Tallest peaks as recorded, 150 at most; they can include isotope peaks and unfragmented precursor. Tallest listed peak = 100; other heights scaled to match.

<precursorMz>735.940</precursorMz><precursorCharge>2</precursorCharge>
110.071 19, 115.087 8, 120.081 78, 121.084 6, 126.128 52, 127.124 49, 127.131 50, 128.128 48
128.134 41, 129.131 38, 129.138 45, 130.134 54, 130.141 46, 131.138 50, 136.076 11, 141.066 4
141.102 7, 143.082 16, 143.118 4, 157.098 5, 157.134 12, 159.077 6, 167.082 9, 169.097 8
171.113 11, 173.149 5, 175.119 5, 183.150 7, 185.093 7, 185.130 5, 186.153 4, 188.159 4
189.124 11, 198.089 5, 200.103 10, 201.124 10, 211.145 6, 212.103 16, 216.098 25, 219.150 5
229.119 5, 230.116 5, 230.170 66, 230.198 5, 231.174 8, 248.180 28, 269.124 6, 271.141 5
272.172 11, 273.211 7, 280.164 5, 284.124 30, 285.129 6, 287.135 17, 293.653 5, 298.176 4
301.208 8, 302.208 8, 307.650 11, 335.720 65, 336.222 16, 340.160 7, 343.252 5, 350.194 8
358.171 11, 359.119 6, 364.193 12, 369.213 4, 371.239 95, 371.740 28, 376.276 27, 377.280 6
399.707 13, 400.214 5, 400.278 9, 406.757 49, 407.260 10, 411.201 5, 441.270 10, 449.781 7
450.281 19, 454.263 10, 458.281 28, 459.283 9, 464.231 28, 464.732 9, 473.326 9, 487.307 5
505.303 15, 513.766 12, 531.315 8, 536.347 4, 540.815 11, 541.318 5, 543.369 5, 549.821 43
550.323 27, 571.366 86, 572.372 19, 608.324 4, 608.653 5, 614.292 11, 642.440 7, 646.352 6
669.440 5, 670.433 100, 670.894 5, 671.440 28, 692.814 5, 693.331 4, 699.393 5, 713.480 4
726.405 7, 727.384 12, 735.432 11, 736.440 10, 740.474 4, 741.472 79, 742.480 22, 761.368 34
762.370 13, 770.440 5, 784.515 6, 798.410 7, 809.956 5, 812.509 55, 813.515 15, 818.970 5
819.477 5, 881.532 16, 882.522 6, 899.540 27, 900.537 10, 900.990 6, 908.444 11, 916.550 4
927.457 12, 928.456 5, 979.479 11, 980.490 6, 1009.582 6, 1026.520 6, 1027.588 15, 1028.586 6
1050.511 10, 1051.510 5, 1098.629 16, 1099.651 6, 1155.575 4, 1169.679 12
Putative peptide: (+229.16)-K(+100.02)LVAASQAALGL
How sure: 90%
Also possible: none found
Chemical formula: C63[13C]4H116N15[15N]O20
Theoretical neutral mass: 1469.8656 Da
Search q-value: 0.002
Neutral mass: 1469.865 Da
Order not fixed by the main ion series: G11-L12
Peak assignments: y2 (189.124) | b1 (458.281) | b2 (571.366) | b3 (670.433) | b4 (741.472) | b5 (812.509) | b6 (899.540) | b7 (1027.588) | b8 (1098.629) | b8²⁺ (549.821) | b9 (1169.679) | y2-H2O (171.113) | b6-H2O (881.532) | b6-NH3 (882.522) | b6-H2O²⁺ (441.270) | b7-H2O (1009.582) | b7-H2O²⁺ (505.303) | b8-H2O²⁺ (540.815) | a2 (543.369) | a3 (642.440) | a4 (713.480) | a5 (784.515) | int(ASQ-H2O) (269.124) | int(QAA) (271.141) | int(ASQ) (287.135) | int(AASQ) (358.171) | tag ion (230.170) | tag reporter (126.128) | tag reporter (127.124) | tag reporter (127.131) | tag reporter (128.128) | tag reporter (128.134) | tag reporter (129.131) | tag reporter (129.138) | tag reporter (130.134) | tag reporter (130.141) | tag reporter (131.138) | tag ion 13C (231.174) | b1 13C (459.283) | b8-H2O²⁺ 13C (541.318) | b8²⁺ 13C (550.323) | b2 13C (572.372) | b3 13C (671.440) | b4 13C (742.480) | b5 13C (813.515) | b6 13C (900.537) | b7 13C (1028.586)

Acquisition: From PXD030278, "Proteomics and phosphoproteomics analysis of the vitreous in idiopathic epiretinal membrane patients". Derived from Homo sapiens. Recorded for this sample: material: vitreous humor. Cleaved with trypsin. Fragmentation: HCD; instrument: Orbitrap Exploris 480.